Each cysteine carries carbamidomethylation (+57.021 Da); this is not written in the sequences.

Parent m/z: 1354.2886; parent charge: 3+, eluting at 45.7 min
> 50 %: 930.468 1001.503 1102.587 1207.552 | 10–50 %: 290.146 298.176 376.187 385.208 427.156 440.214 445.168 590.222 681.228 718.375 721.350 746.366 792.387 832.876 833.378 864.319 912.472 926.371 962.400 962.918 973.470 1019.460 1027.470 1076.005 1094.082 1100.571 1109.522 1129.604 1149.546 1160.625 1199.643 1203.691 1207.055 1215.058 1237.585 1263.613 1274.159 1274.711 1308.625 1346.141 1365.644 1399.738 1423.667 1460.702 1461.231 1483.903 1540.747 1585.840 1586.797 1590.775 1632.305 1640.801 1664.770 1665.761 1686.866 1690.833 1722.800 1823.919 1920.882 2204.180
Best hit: DAYGNCVTVCNMEN[+0.9840]LDPLGIHTGESIVVAPSQTLNDR
Reliability: more likely than not, 80%
Labelled peaks: 930.47 -> y(8), 1001.50 -> y(9), 1102.59 -> y(21)(2+), 1100.57 -> y(10), 1199.64 -> y(11), 290.15 -> y(2), 2204.18 -> y(21), 1590.78 -> y(29)(2+), 1686.87 -> y(16), 1823.92 -> y(17), 681.23 -> b(6), 1094.08 -> y(21)-NH3(2+), 1585.84 -> y(15), 1399.74 -> y(13), 1690.83 -> y(31)(2+), 912.47 -> y(17)(2+), 962.40 -> b(9)-H2O, 864.32 -> b(8)-NH3, 1274.16 -> y(24)(2+), 1632.31 -> y(30)-H2O(2+), 1461.23 -> y(27)(2+)

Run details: The sample originates from Homo sapiens. The digest was prepared with trypsin. Mass spectrometer: Q Exactive. Fragmentation method: HCD.